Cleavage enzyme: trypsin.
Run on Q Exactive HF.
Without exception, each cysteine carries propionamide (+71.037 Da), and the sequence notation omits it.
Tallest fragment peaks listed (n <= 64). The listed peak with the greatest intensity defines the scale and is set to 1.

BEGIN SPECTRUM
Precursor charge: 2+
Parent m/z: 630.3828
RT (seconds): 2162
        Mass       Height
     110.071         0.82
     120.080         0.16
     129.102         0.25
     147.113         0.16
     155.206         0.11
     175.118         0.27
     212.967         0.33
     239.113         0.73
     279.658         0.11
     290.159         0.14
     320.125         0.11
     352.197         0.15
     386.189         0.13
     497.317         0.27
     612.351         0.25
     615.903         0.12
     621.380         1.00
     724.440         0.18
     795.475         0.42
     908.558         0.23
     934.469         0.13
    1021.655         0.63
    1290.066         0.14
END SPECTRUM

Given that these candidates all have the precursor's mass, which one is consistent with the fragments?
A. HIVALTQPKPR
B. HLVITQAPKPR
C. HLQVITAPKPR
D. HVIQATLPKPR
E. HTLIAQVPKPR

E, i.e. HTLIAQVPKPR.

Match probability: 99%
Fragment ions:
H immonium 110.071
y1 175.118
b2 239.113
b3 352.197
y4 497.317
precursor-H2O++ 621.380
y6 724.440
y7 795.475
y8 908.558
y9 1021.655